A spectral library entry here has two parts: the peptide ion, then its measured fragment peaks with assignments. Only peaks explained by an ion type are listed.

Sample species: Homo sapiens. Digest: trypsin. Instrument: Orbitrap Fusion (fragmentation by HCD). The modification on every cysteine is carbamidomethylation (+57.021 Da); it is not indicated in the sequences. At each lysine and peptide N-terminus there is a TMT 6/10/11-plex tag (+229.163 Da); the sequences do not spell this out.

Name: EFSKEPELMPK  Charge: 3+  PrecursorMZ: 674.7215
227.102  6 int(EP);
230.169  69 intact tag;
331.217  10 a1;
340.186  7 int(PEL);
359.210  18 b1;
376.275  19 y1;
473.327  100 y2;
475.788  8 b4²⁺;
506.275  6 b2;
540.309  32 b5²⁺;
588.839  3 b6²⁺;
593.310  5 b3;
604.368  19 y3;
653.355  43 b7²⁺;
668.720  5 precursor-H2O³⁺;
669.055  8 precursor-H2O³⁺ M+1;
709.899  29 b8²⁺;
717.452  8 y4;
721.407  5 int(FSKE);
758.938  6 y9²⁺;
775.418  15 b9²⁺;
832.475  8 y10²⁺;
846.489  4 y5;
943.545  31 y6;
1072.589  4 y7;
1079.612  9 b5;
1305.712  8 b7;
1418.787  5 b8;
1549.822  5 b9
P(correct): 99%